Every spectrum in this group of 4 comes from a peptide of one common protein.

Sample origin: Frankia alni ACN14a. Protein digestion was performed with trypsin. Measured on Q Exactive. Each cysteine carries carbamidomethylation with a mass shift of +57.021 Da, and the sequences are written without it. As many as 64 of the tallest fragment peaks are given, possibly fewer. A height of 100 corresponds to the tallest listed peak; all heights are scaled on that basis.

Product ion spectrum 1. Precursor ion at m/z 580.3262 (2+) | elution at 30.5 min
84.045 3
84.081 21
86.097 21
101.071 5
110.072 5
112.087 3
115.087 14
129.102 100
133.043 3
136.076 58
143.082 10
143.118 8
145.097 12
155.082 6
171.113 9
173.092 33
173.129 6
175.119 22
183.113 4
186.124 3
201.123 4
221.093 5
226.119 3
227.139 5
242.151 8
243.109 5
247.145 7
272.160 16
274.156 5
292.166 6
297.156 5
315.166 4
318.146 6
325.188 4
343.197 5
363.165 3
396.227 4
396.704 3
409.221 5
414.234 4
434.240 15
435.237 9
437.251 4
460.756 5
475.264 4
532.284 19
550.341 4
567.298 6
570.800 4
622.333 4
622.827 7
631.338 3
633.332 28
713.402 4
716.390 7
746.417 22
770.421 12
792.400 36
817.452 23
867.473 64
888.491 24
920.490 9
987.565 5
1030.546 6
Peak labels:
y1 +R 175.119
y5 475.264
y6 +G 532.284
y7 +T 633.332
y8 +L 746.417
y9 +A 817.452
y10 +A 888.491
y11 +V 987.565
b2 +TA 173.092
b3 +V 272.160
b4 +A 343.197
b5 +A 414.234
b2-18 155.082
b4-18 325.188
b5-18 396.227
a2 145.097
int(AVA) 242.151
immonium L/I 86.097
immonium R-17 112.087
Best candidate: TAVAALTGTAAGR
Chance of being right: 99%
Also possible: none in contention
Likely co-fragmented peptide: KYPGYIYVR/2 at m/z 579.82, with b2 292.166, y3 437.251, y5 713.402, y6 770.421, y7 867.473

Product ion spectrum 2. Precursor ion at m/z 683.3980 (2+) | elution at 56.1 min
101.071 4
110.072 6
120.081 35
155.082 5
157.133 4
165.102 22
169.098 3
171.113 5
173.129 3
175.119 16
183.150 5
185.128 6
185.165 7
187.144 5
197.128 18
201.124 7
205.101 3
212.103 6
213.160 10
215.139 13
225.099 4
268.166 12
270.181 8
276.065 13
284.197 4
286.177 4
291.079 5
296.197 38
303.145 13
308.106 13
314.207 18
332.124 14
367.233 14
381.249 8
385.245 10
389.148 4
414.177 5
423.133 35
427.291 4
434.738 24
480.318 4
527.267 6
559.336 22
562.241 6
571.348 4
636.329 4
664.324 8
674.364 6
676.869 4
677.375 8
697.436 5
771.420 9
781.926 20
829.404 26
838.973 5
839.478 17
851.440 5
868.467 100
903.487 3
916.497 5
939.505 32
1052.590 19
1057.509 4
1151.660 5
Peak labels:
y1 +R 175.119
y4 +WVV 559.336
y5 +D 674.364
y6 +P 771.420
y7 +P 868.467
y7(2+) 434.738
y8 +A 939.505
y9 +L 1052.590
y10 +V 1151.660
b2 +LT 215.139
b3 +V 314.207
b4 +L 427.291
y7-17 851.440
b2-18 197.128
b3-18 296.197
b5-18 480.318
a2 187.144
int(LA-28) 157.133
int(AP) 169.098
int(TV-28) 173.129
int(LA) 185.128
int(VL-28) 185.165
int(TV) 201.124
int(VL) 213.160
int(VLA) 284.197
int(VLAP) 381.249
int(TVLA) 385.245
Best candidate: LTVLAPPDWVVR
Chance of being right: 99%
Also possible: none in contention

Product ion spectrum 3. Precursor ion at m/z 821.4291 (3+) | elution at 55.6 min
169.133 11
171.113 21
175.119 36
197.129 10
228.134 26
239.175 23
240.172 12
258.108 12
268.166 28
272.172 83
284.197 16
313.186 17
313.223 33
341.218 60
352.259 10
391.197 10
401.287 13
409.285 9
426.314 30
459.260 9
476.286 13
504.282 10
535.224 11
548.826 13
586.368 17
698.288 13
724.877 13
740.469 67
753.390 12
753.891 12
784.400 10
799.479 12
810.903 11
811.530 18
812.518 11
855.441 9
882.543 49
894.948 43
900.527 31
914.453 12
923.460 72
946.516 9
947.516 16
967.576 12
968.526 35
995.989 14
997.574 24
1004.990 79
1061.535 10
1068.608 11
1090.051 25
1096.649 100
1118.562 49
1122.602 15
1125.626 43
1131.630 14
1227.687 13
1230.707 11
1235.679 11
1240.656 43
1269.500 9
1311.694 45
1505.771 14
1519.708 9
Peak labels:
y1 +R 175.119
y3 +LL 401.287
y6 +PIE 740.469
y8 +AA 882.543
y9 +D 997.574
y10 +A 1068.608
y11 +G 1125.626
y12 +D 1240.656
y13 +A 1311.694
y14(2+) +H 724.877
y15 +G 1505.771
y15(2+) 753.390
y16(2+) +D 810.903
y18(2+) +PA 894.948
y19(2+) +G 923.460
y20(2+) +Y 1004.990
y21(2+) +I 1061.535
y22(2+) +G 1090.051
b2 +LG 171.113
b3 +I 284.197
b4 +G 341.218
y19-18(2+) 914.453
y20-18(2+) 995.989
a4 313.223
int(GIG) 228.134
int(ADA) 258.108
int(GIYG) 391.197
y15(2+) iso1 753.891
Best candidate: LGIGIYGPADGHADGADAAPIELLR
Chance of being right: 99%
Also possible: none in contention
Likely co-fragmented peptide: ALGCDKPIIPGIMPVTNVAQIVR/3 at m/z 821.46, with y5 586.368, y7 799.479, b8 855.441, y8 900.527, b9 968.526, y10 1096.649, b11 1122.602, y11 1227.687, b12 1235.679

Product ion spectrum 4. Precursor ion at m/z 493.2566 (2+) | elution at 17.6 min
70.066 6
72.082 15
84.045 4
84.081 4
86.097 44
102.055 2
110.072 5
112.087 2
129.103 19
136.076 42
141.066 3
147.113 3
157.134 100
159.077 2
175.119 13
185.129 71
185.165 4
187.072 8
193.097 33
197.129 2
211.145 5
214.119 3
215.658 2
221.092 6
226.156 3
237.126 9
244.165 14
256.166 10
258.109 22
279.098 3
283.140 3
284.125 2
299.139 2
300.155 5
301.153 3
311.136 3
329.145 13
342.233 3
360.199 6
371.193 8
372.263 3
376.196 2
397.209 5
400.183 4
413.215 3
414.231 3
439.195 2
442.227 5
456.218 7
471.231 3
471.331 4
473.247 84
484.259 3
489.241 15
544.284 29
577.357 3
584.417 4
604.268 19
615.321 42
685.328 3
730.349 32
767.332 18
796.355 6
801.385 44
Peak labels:
y1 +R 175.119
y4 +GSG 376.196
y5 +P 473.247
y5(2+) 237.126
y6 +A 544.284
y7 +A 615.321
y8 +D 730.349
y9 +A 801.385
b2 +AL 185.129
b3 +A 256.166
b4 +D 371.193
b5 +A 442.227
y5-17 456.218
a2 157.134
int(AD-28) 159.077
int(AD) 187.072
int(ADA) 258.109
int(LAD) 300.155
int(ADAA) 329.145
immonium P 70.066
immonium L/I 86.097
immonium R-17 112.087
Best candidate: ALADAAPGSGR
Chance of being right: 99%
Also possible: none in contention
Likely co-fragmented peptide: GYYDEANR/2 at m/z 494.21, with b2 221.092, y3 360.199, y4 489.241, y5 604.268, y6 767.332

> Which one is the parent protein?
Aminopeptidase N (FRAAL1606, Q0RQB5).

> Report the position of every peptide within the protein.
LTVLAPPDWVVR (167-178), LGIGIYGPADGHADGADAAPIELLR (499-523), TAVAALTGTAAGR (538-550), ALADAAPGSGR (660-670).

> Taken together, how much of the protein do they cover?
In residues: 61 of 869, or 7%.